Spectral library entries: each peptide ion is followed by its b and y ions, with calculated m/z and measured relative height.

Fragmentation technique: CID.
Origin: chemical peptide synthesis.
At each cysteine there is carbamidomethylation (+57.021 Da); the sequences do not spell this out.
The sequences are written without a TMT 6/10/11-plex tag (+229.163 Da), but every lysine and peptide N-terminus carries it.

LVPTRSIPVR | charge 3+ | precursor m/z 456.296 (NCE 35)
175.119 37 y1
186.124 3 y3^2
274.187 2 y2
343.254 14 b1
364.232 3 y6^2
371.240 37 y3
398.766 32 b5^2
414.756 3 y7^2
442.323 82 b2
463.283 6 y8^2
484.324 24 y4
498.824 62 b7^2
512.817 11 y9^2
539.375 3 b3
547.350 28 b8^2
571.356 36 y5
596.884 100 b9^2
640.423 7 b4
996.640 1 b7

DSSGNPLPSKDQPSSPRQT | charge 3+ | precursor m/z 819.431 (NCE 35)
345.197 6 b1
404.225 1 y3
432.229 2 b2
501.278 5 y4
519.261 4 b3
576.283 4 b4
588.310 2 y5
675.342 2 y6
686.873 1 y10^2
721.406 7 b10^2
730.389 2 y11^2
772.395 11 y7
778.920 100 b11^2
787.378 7 b6
835.457 1 y13^2
842.949 13 b12^2
883.984 31 y14^2
891.475 1 b13^2
900.453 57 y8
934.991 4 b14^2
969.516 5 y16^2
978.507 5 b15^2
997.515 1 b8
1013.032 2 y17^2
1015.480 4 y9
1056.548 8 y18^2
1084.547 1 b9
1459.770 1 y11
1556.832 10 b11

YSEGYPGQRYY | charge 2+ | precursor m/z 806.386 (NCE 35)
345.145 3 y2
392.193 1 y6^2
393.234 21 b1
480.266 14 b2
501.246 5 y3
609.308 58 b3
610.273 8 y10^2
629.304 5 y4
634.317 89 b9^2
666.330 45 b4
686.326 4 y5
715.849 36 b10^2
783.378 76 y6
829.393 100 b5
926.446 2 b6
946.442 7 y7
983.467 8 b7
1003.463 78 y8
1111.526 13 b8
1132.506 13 y9
1219.538 41 y10

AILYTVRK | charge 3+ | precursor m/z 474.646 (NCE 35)
188.642 9 y1^2
301.207 18 b1
316.226 18 y3^2
366.750 5 y4^2
376.276 100 y1
414.291 27 b2
448.282 9 y5^2
504.824 18 y6^2
523.832 68 b7^2
527.375 91 b3
532.377 14 y2
561.366 59 y7^2
631.445 9 y3
690.439 64 b4
791.486 45 b5
890.555 9 b6

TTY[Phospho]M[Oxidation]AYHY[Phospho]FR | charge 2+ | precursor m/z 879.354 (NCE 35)
322.187 3 y2
331.218 4 b1
432.266 2 b2
433.173 1 y5^2
542.210 6 y7^2
565.217 15 y3
663.724 2 y8^2
675.295 2 b3
702.276 68 y4
714.248 2 y9^2
792.298 8 b9^2
822.331 100 b4
865.339 6 y5
893.368 4 b5
936.376 6 y6
1056.431 32 b6
1083.412 3 y7
1193.490 10 b7
1326.441 2 y8
1427.489 4 y9
1436.520 3 b8
1583.588 5 b9

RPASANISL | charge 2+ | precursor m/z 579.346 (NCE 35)
219.134 6 y2
321.200 2 b4^2
356.719 3 b5^2
386.271 8 b1
413.740 73 b6^2
470.282 60 b7^2
483.324 3 b2
513.798 100 b8^2
554.361 3 b3
641.393 2 b4
712.430 4 b5
772.420 5 y8
826.473 29 b6
939.557 15 b7
1026.589 2 b8

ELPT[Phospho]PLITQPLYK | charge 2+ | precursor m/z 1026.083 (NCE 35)
359.213 17 b1
376.276 10 y1
472.297 35 b2
539.339 5 y2
569.350 3 b3
651.405 6 y9^2
652.423 98 y3
741.912 8 y10^2
749.476 26 y4
750.364 13 b4
790.439 3 y11^2
847.416 2 b5
877.534 6 y5
960.500 5 b6
978.582 24 y6
1073.584 9 b7
1091.666 7 y7
1204.750 6 y8
1301.803 100 y9
1302.691 49 b9
1482.817 12 y10
1512.828 2 b11
1579.870 17 y11
1675.891 2 b12

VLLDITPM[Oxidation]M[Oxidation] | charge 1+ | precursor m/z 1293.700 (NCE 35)
410.141 2 y3
442.323 4 b2
511.189 1 y4
555.407 7 b3
670.434 49 b4
783.518 34 b5
884.565 100 b6
965.468 1 y8
981.618 1 b7
1128.654 7 b8

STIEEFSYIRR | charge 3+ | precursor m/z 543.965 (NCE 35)
175.119 15 y1
222.656 2 y3^2
304.187 4 y4^2
317.202 2 b1
331.220 3 y2
347.703 6 y5^2
418.250 8 b2
421.238 100 y6^2
444.304 4 y3
485.759 61 y7^2
531.334 21 b3
550.280 1 y8^2
607.367 7 y4
657.346 6 y10^2
660.377 38 b4
694.399 5 y5
728.388 84 b10^2
789.419 56 b5
841.468 1 y6
936.488 4 b6
1023.520 2 b7
1186.583 2 b8
1299.667 1 b9

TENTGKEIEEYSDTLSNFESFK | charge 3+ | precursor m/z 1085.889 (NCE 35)
331.218 2 b1
376.276 14 y1
460.260 6 b2
523.344 12 y2
544.285 1 y7^2
545.319 6 b6^2
574.303 5 b3
600.827 1 y8^2
609.840 19 b7^2
610.376 43 y3
666.382 17 b8^2
675.351 4 b4
708.864 2 y10^2
730.904 44 b9^2
732.373 7 b5
739.419 23 y4
795.425 47 b10^2
833.912 1 y12^2
876.956 24 b11^2
886.487 27 y5
898.433 3 y13^2
920.472 14 b12^2
962.954 2 y14^2
977.986 100 b13^2
1000.530 27 y6
1019.496 25 y15^2
1028.510 26 b14^2
1087.562 7 y7
1089.630 4 b6
1128.568 10 b16^2
1185.589 34 b17^2
1200.646 19 y8
1218.673 5 b7
1259.124 29 b18^2
1262.647 1 y17^2
1291.157 3 y18^2
1301.694 52 y9
1323.645 33 b19^2
1331.757 5 b8
1341.681 6 y19^2
1367.161 10 b20^2
1398.703 14 y20^2
1416.721 12 y10
1440.695 9 b21^2
1460.800 5 b9
1463.224 3 y21^2
1503.753 16 y11
1589.842 5 b10
1666.816 9 y12
1752.906 3 b11
1795.859 6 y13
1839.938 1 b12
1924.901 3 y14
1954.965 3 b13

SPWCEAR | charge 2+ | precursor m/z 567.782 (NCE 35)
175.119 9 y1
246.156 59 y2
317.202 26 b1
361.158 2 y5^2
375.199 2 y3
409.684 2 y6^2
535.229 15 y4
600.334 20 b3
721.309 3 y5
760.365 15 b4
818.361 71 y6
889.408 100 b5
960.445 23 b6

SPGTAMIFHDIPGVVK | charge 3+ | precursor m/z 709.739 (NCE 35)
317.202 1 b1
364.747 1 y5^2
376.276 8 y1
475.344 9 y2
547.332 5 y8^2
572.324 3 b4
574.413 3 y3
586.310 6 b9^2
620.866 2 y9^2
631.434 6 y4
643.361 2 b5
643.824 68 b10^2
677.408 2 y10^2
700.366 51 b11^2
728.487 100 y5
748.892 4 b12^2
774.402 5 b6
777.403 2 b13^2
778.447 1 y12^2
826.937 7 b14^2
841.571 10 y6
876.471 5 b15^2
887.486 9 b7
906.008 3 y15^2
956.598 9 y7
1034.554 11 b8
1093.657 2 y8

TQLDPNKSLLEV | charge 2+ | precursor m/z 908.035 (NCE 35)
331.218 2 b1
459.276 4 b2
572.361 6 b3
628.374 6 b7^2
671.890 11 b8^2
687.387 100 b4
728.432 23 b9^2
784.440 26 b5
849.496 62 b11^2
898.483 10 b6
917.587 2 y6
1128.683 88 y8
1243.710 6 y9
1356.794 3 y10